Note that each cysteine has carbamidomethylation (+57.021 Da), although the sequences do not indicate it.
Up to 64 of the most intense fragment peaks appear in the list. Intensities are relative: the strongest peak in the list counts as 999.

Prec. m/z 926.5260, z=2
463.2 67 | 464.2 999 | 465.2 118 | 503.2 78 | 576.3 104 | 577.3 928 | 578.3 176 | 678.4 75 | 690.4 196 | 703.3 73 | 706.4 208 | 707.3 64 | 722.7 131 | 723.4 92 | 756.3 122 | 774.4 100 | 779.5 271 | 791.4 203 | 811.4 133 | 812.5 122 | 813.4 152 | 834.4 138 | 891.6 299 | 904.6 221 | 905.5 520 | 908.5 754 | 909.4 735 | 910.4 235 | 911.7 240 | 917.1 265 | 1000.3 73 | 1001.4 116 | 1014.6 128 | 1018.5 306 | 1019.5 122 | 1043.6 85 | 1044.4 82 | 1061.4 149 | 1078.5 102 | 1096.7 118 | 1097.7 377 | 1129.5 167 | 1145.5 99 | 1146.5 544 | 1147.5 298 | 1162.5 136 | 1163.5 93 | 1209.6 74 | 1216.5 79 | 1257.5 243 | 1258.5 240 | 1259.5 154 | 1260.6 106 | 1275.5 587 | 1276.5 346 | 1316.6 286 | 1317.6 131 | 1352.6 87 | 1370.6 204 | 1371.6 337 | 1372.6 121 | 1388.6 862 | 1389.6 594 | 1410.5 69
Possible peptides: {"FFLQGIQLNTILPDAR[Label:13C(6)]": "99%"}
Chemical formula: C80[13C]6H136N22O23; Error: +1.3 ppm; Intensity explained: 64%; Cleavages seen: 9 of 15; Organism: Homo sapiens; Observed mass: 1851.037 Da
Matched peaks:
mz,ion
464.2,y4+
465.2,y4+ isotope
576.3,b5-NH3+
577.3,y5+
578.3,y5+ isotope
678.4,a6+
690.4,y6+
706.4,b6+
707.3,b6+ isotope
774.4,y7-NH3+
779.5,y14++
791.4,y7+
834.4,b7+
905.5,y8+
1000.3,y9-H2O+
1001.4,y9-NH3+
1018.5,y9+
1019.5,y9+ isotope
1043.6,b9-H2O+
1061.4,b9+
1129.5,y10-NH3+
1145.5,b10-NH3+
1146.5,y10+
1147.5,y10+ isotope
1162.5,b10+
1163.5,b10+ isotope
1257.5,b11-H2O+
1258.5,b11-H2O+ isotope
1275.5,b11+
1276.5,b11+ isotope
1316.6,y12+
1317.6,y12+ isotope
1370.6,b12-H2O+
1388.6,b12+
1389.6,b12+ isotope

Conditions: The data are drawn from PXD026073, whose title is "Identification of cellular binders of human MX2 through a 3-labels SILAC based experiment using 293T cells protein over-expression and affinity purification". Sample source (organism): Homo sapiens. The sample: strain: 293T; material: cell lysate; extract: streptavidin affinity purification. Protease: trypsin. The mass spectrometer used for acquisition was LTQ Orbitrap Velos. Fragment m/z values are accurate only to about 0.5.